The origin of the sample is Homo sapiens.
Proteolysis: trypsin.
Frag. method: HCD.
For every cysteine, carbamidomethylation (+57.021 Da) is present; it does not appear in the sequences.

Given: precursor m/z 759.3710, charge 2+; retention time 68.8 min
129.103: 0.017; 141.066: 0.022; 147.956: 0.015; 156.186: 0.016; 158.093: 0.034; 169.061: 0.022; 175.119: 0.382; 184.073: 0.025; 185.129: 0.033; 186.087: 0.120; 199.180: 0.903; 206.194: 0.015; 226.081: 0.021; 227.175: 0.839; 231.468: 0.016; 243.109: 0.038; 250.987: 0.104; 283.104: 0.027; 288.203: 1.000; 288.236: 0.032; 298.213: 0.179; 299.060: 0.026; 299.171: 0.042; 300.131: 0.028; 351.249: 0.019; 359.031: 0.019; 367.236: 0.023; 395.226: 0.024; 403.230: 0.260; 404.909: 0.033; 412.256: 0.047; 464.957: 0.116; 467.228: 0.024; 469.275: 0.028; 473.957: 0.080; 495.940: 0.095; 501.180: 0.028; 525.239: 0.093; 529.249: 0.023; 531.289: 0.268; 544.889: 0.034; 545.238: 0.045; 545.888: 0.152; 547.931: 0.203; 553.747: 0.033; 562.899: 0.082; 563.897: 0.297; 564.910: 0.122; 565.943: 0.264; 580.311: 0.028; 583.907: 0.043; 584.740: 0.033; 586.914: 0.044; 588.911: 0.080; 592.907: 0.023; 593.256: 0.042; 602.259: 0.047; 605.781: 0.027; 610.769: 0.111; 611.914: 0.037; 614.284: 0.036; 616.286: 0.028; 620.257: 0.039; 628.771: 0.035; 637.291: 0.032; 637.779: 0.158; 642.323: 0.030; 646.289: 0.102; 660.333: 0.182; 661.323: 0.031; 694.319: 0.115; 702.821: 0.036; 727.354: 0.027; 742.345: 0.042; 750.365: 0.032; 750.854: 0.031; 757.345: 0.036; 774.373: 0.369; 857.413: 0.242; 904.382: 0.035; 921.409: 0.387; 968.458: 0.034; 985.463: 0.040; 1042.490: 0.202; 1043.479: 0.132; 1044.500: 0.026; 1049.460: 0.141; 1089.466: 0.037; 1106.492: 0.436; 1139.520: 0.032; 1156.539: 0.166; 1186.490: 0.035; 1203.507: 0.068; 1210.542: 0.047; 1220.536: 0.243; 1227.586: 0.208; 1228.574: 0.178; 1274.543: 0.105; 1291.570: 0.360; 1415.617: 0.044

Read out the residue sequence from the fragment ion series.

Given a precursor m/z of 759.3710 and a charge of 2+, the neutral mass equals 1516.727 Da.

Series: y; read from: C-terminus; start: water plus a proton (19.018):
y1 175.119: +156.101 = R
y2 288.203: +113.084 = L/I
y3 403.230: +115.027 = D
y4 531.289: +128.059 = Q
y5 660.333: +129.044 = E
y6 774.373: +114.040 = N
y7 921.409: +147.036 = M(+15.99)
y8 1049.460: +128.051 = Q
y9 1106.492: +57.032 = G
y10 1220.536: +114.044 = N
y11 1291.570: +71.034 = A
Final y -> MH+: 226.16 = perhaps L/I + L/I

Series: b; read from: N-terminus; start: a proton (1.007):
b2 227.175: +226.168 = perhaps L/I + L/I
b3 298.213: +71.038 = A
b4 412.256: +114.043 = N
b5 469.275: +57.019 = G

What the steps support is {226.168}ANGQM[Oxidation]NEQDLR; they leave the rest open. L is written for L/I.

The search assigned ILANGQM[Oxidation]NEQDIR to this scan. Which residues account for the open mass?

IL accounts for the 226.168 gap (calc. 226.168).
The peptide's calculated mass is 1516.730 Da.

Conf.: 99%
Ion assignments:
- y2, 288.203
- a2, 199.180
- b2, 227.175
- y9, 1106.492
- y7, 921.409
- y1, 175.119
- y6, 774.373
- y11, 1291.570
- y4, 531.289
- y3, 403.230
- y10, 1220.536
- y7-CH4SO, 857.413
- y9-CH4SO, 1042.490
- y5, 660.333
- b3, 298.213
- y10-CH4SO, 1156.539
- y11-NH3++, 637.779
- y8, 1049.460
- int AN, 186.087
- y12-NH3++, 694.319
- y10++, 610.769
- y11-NH3, 1274.543
- y11++, 646.289
- y8++, 525.239
- y10-NH3, 1203.507
- b4, 412.256
- y10-NH3++, 602.259
- y9-NH3++, 545.238
- int LAN, 299.171
- y8-CH4SO, 985.463
- int ANG, 243.109
- y9-NH3, 1089.466
- y6-NH3, 757.345
- y7-NH3, 904.382
- y1-NH3, 158.093
- int LA, 185.129
- y9++, 553.747
- precursor-H2O++, 750.365
- precursor-NH3++, 750.854
- y5-H2O, 642.323
- int NGQ, 300.131
- b6-NH3, 580.311
- b5, 469.275
- b4-NH3, 395.226